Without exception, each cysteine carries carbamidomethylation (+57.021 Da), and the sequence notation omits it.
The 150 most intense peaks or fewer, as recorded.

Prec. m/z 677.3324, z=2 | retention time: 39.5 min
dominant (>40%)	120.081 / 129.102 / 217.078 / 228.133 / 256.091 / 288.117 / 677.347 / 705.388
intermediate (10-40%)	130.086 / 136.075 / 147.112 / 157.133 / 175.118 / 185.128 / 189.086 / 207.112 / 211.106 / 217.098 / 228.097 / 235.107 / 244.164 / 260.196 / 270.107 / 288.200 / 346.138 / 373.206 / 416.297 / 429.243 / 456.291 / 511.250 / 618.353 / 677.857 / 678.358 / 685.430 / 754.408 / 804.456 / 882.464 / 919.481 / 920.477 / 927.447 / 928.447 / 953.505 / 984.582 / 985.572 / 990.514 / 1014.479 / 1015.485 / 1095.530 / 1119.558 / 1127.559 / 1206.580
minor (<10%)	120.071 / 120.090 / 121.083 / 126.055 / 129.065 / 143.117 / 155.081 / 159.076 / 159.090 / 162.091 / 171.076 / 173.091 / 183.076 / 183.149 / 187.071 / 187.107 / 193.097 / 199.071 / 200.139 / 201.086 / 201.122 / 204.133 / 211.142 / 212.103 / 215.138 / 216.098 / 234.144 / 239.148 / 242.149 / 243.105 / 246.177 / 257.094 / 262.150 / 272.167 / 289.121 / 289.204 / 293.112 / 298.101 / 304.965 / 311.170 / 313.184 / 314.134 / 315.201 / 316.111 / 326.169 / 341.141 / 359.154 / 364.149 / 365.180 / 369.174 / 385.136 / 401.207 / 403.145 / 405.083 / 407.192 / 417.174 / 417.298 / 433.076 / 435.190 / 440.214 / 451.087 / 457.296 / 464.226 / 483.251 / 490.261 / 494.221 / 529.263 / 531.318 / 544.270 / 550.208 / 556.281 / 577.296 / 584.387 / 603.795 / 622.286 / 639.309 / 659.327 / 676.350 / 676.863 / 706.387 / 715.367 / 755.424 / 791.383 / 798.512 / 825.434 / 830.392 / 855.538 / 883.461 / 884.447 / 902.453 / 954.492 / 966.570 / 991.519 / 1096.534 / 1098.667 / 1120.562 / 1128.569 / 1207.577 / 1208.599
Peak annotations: 120.08 = immonium F; 121.08 = immonium F M+1; 129.10 = y1-H2O; 130.09 = y1-NH3; 147.11 = y1; 207.11 = a2; 217.10 = b2-H2O; 235.11 = b2; 298.10 = internal-EAD-H2O; 316.11 = internal-EAD; 346.14 = b3-H2O; 364.15 = b3; 403.15 = internal-SEAD; 407.19 = a4; 416.30 = y3; 417.17 = b4-H2O; 417.30 = y3 M+1; 435.19 = b4; 531.32 = y4; 550.21 = b5; 603.80 = y11++; 618.35 = y5; 705.39 = y6; 706.39 = y6 M+1; 804.46 = y7; 902.45 = y8-NH3; 919.48 = y8; 920.48 = y8 M+1; 990.51 = y9; 991.52 = y9 M+1; 1119.56 = y10; 1120.56 = y10 M+1; 1206.58 = y11; 1207.58 = y11 M+1
Proposed peptide: FSEADVSSDLRK
Certainty: almost certain, 98%
PTMs: none
Monoisotopic mass: 1352.6572 Da
Intensity explained: 34%
Backbone bonds with an ion: 10 of 11
Protein match: Histone PARylation factor 1 (Hpf1, Q8CFE2)
Protein positions: 28-39
Apparently also in the isolation window: SEALAGAPLDNAPK (2+), giving 244.16 = y2; 288.12 = b3; 315.20 = y3; 429.24 = y4; 529.26 = b6; 544.27 = y5; 754.41 = y7; 882.46 = y9; 953.51 = y10

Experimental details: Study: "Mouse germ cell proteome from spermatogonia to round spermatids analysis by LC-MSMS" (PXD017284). The sample was obtained from Mus musculus. Experimental condition: material: male germ cells; fraction: fraction 1. Proteins were digested with trypsin. Precursors were fragmented using HCD; instrument: Q Exactive HF.